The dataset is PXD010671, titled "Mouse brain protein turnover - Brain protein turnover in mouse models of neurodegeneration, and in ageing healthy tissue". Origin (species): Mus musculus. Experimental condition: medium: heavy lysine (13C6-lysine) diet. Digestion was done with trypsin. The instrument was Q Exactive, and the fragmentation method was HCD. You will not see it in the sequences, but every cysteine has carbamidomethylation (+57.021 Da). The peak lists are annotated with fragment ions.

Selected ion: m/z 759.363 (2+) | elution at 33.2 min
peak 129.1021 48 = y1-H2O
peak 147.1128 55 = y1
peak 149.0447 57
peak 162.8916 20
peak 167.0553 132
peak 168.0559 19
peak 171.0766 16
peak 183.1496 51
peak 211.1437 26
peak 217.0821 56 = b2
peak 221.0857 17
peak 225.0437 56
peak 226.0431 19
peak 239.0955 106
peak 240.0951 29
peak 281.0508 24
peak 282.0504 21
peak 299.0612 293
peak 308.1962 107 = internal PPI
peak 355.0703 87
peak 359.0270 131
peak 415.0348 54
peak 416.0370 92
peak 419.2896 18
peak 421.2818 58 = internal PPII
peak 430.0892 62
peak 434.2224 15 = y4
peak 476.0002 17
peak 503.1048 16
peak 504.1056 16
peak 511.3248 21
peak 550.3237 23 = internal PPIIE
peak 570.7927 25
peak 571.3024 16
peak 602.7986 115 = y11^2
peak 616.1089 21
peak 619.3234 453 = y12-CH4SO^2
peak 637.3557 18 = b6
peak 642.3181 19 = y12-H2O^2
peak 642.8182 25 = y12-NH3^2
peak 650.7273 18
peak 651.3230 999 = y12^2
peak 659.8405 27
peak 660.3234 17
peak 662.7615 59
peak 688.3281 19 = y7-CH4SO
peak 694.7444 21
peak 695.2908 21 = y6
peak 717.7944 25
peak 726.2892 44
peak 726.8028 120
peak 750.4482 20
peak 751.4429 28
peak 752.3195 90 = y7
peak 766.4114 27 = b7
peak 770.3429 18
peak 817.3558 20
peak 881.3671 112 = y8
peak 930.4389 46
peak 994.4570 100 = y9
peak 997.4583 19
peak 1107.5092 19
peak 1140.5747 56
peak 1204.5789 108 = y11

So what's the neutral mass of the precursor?
By the relation M = (m/z − 1.00728) × 2, M is 1516.711 Da.

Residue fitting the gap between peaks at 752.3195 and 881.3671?
Delta = 129.0476; match: glutamate (E) (residue mass 129.0426).

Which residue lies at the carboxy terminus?
That is lysine (K).

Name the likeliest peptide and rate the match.
TDPPIIEGNM[Oxidation]ESAK (99%)